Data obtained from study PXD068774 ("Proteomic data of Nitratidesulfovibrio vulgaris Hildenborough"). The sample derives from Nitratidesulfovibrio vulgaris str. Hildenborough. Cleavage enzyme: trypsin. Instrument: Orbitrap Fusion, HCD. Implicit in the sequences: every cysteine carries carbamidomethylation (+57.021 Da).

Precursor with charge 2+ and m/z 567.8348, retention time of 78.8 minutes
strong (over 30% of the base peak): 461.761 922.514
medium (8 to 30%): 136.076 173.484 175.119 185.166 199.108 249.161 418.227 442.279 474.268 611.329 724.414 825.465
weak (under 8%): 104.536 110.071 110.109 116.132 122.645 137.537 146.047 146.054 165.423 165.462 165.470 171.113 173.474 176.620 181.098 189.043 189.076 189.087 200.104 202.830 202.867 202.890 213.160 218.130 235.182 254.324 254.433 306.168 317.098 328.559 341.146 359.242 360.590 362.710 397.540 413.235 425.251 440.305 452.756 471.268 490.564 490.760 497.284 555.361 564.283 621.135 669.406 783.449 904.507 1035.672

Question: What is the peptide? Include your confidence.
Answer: {"LVPTLHDALR": "99%"}

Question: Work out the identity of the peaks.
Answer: immonium H 110.07, internal PT-CO 171.11, y1 175.12, internal PT-H2O 181.10, a2 185.17, internal PT 199.11, b2 213.16, y5²⁺ 306.17, y3 359.24, y6²⁺ 362.71, y7²⁺ 413.24, y8-H2O²⁺ 452.76, y8²⁺ 461.76, y4 474.27, internal PTLHD 564.28, y5 611.33, y6 724.41, y7 825.47, y8-H2O 904.51, y8 922.51

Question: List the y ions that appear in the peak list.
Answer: y1, y3, y4, y5, y6, y7 and y8.